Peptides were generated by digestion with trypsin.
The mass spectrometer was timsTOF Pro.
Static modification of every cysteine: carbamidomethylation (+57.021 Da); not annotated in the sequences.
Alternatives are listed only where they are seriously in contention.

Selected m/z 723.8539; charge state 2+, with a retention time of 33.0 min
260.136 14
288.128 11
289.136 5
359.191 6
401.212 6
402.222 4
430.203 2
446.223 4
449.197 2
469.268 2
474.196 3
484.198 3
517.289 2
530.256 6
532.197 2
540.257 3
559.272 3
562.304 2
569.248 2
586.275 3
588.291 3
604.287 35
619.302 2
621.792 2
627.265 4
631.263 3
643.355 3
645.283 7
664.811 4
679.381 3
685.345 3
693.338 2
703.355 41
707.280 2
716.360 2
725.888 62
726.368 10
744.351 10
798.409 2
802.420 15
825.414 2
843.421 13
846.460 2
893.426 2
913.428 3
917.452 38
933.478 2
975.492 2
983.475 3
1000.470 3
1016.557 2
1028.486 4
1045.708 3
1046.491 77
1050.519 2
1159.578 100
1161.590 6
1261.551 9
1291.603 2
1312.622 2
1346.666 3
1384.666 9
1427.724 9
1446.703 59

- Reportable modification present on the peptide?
  Modifications to report: none.

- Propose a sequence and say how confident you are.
  1. TWLEDVVGTSPDK	0.99

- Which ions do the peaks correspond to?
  {"1159.578": "y11", "1046.491": "y10", "1446.703": "prec", "703.355": "y7", "917.452": "y9", "604.287": "y6", "802.420": "y8", "260.136": "a2", "843.421": "b7", "288.128": "b2", "744.351": "b6", "645.283": "b5", "359.191": "y3", "401.212": "b3", "530.256": "b4", "1028.486": "y10-H2O", "446.223": "y4", "664.811": "y12-NH3^2", "627.265": "b5-H2O", "685.345": "y7-H2O", "983.475": "b9-H2O", "586.275": "y6-H2O", "825.414": "b7-H2O", "716.360": "a6"}

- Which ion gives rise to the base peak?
  m/z 1159.578 is labelled y11, which refers to the last 11 residues (LEDVVGTSPDK), charge 1+.